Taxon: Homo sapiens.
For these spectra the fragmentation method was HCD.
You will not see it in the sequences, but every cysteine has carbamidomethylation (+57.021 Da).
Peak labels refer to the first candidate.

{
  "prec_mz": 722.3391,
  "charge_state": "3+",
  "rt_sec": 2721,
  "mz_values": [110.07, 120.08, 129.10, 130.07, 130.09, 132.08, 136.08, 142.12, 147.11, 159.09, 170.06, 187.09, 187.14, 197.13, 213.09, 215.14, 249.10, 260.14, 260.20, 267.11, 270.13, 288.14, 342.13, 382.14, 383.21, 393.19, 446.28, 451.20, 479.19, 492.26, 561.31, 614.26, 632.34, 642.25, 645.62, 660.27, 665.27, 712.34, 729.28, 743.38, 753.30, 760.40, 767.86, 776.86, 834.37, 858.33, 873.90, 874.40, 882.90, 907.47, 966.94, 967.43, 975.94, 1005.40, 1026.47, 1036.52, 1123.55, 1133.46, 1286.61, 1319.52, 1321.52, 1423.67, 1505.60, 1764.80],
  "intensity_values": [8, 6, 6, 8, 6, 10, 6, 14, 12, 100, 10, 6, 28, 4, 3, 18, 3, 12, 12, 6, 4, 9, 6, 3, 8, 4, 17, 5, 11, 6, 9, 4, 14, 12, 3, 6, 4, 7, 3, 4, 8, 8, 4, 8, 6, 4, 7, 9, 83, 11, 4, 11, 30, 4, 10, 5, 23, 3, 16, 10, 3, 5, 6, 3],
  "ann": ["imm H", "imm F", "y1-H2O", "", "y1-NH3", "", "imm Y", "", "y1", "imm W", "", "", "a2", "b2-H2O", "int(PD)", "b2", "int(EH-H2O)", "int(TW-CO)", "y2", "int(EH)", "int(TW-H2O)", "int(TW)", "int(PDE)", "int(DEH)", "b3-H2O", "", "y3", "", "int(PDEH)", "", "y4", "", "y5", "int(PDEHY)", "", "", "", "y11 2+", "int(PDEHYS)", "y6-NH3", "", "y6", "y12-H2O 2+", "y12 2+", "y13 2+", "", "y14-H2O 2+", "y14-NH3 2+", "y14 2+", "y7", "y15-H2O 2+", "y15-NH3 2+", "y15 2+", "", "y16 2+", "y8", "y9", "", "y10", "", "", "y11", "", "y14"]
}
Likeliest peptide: ITWPDEHYSEFQADWLK
Probability: 99%
Formula: C102H137N23O30; Theoretical neutral mass: 2163.9902 Da; Bonds covered: 16 of 16; Measured neutral mass: 2163.995 Da; Residues the ladder does not order: none